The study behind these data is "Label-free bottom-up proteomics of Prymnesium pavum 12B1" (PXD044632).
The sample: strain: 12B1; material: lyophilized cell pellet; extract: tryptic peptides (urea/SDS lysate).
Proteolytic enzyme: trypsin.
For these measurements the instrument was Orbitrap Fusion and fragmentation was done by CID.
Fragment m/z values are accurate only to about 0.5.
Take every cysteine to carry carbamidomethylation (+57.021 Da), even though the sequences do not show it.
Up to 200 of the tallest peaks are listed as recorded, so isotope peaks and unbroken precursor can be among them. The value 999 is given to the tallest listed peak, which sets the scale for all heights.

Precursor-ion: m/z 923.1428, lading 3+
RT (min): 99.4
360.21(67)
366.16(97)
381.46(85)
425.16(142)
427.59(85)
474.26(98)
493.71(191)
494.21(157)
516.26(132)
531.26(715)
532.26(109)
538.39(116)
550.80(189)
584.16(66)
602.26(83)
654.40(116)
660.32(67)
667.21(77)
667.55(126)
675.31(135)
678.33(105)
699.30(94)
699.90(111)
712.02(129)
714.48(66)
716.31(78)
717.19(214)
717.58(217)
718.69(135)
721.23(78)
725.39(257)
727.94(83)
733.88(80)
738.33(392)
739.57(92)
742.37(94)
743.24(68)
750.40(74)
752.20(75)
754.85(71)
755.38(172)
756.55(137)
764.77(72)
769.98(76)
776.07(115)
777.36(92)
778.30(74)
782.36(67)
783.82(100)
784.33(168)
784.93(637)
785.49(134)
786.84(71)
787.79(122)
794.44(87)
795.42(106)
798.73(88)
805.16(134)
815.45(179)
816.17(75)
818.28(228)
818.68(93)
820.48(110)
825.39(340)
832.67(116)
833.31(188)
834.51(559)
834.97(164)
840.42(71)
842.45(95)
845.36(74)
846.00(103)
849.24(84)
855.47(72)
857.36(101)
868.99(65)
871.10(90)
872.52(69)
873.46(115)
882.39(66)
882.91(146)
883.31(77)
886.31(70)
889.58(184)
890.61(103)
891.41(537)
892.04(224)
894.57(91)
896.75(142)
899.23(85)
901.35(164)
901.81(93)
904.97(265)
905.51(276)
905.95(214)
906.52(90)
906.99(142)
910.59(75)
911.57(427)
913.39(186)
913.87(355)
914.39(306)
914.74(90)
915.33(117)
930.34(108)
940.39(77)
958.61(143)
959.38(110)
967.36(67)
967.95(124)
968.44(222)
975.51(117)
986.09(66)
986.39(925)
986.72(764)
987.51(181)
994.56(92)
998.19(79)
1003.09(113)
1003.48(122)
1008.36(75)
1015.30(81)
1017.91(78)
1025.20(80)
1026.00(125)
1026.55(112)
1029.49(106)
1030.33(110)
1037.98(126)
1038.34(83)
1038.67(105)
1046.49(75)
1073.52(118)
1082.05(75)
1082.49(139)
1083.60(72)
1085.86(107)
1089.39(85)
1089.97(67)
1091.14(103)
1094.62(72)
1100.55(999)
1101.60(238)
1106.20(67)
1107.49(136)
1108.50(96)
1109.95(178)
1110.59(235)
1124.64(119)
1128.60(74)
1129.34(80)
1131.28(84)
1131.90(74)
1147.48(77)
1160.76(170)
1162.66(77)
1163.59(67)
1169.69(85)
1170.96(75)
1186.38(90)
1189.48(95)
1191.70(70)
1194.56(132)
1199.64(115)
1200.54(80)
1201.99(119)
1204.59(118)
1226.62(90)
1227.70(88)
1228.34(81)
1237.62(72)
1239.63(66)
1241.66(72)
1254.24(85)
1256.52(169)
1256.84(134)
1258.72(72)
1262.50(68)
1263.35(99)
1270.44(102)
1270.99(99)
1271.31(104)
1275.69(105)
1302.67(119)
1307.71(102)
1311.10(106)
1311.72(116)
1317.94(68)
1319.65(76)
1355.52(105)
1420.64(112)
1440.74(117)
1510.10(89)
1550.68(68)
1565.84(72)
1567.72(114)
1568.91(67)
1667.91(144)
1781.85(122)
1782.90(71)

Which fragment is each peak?
360.21 -> y4; 474.26 -> y5 +N; 531.26 -> y6 +G; 717.19 -> y7 +W; 818.28 -> y8 +T; 889.58 -> y9 +A; 986.39 -> y10 +P; 1100.55 -> y11 +N; 1199.64 -> y12 +V; 1256.52 -> y13 +G; 1263.35 -> y25^2+; 1319.65 -> y26^2+ +L; 654.40 -> b6; 1311.72 -> b12; 1440.74 -> b13 +E; 784.93 -> b15^2+ +AG; 1667.91 -> b16 +V; 834.51 -> b16^2+; 1781.85 -> b17 +N; 891.41 -> b17^2+; 975.51 -> b19^2+ +PA; 1026.00 -> b20^2+ +T; 1147.48 -> b22^2+ +WG; 1204.59 -> b23^2+ +N; 1275.69 -> b25^2+ +AA; 794.44 -> b8-H2O; 795.42 -> b8-NH3; 825.39 -> b16-H2O^2+; 532.26 -> y6 M+1; 890.61 -> y9 M+1; 1101.60 -> y11 M+1; 1200.54 -> y12 M+1; 1782.90 -> b17 M+1

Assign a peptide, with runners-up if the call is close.
ELAIINGTLKEEEAGVNPATWGNAAAK
Probability: 0.99

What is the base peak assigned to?
Identity of m/z 1100.55: y11 - the last 11 residues (NPATWGNAAAK), charge 1+.

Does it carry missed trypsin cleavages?
Yes: after K10 (1 in all).

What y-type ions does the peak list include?
y4, y5, y6, y7, y8, y9, y10, y11, y12, y13, y25 and y26.

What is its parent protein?
Branchpoint-bridging protein (AB1Y20_014541, A0AB34IDP9), residues 295 to 321.